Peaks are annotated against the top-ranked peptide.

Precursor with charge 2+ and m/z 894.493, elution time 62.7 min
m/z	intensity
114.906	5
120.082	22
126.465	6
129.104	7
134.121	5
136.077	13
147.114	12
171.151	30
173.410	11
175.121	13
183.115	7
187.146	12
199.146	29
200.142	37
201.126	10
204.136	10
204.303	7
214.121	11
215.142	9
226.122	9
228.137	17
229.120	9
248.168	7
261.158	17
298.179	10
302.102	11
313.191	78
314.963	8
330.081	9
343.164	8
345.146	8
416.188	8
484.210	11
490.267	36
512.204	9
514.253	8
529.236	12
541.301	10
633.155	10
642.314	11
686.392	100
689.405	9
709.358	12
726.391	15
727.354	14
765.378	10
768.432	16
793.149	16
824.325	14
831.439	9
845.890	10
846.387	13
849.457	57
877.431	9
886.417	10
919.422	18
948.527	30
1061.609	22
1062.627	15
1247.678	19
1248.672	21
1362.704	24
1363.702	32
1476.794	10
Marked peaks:
147.114	y1
261.158	y2
490.267	y4
686.392	y6
849.457	y7
948.527	y8
1061.609	y9
1247.678	y11
1362.704	y12
199.146	b2
313.191	b3
541.301	b5
129.104	y1-H2O
831.439	y7-H2O
709.358	b7-H2O
171.151	a2
183.115	internal VT-H2O
200.142	internal NI-CO
201.126	internal VT
214.121	internal VN
228.137	internal NI
229.120	internal ID
298.179	internal PVT
302.102	internal DGE
343.164	internal NID
136.077	immonium Y
1248.672	y11 iso1
1363.702	y12 iso1
What it could be:
  VVNIDGEIVYPVTQNK (0.99)
Modified residues: none
Formula: C80H130N20O26
Theoretical neutral mass: 1786.9465 Da
Matched intensity: 63%
Bonds covered: 11 of 15
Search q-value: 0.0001
Stretches of unproven order: G6-E7, P11-V12, T13-Q14

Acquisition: Enzyme used for proteolysis: trypsin. For these measurements the instrument was Orbitrap Fusion and fragmentation was done by HCD.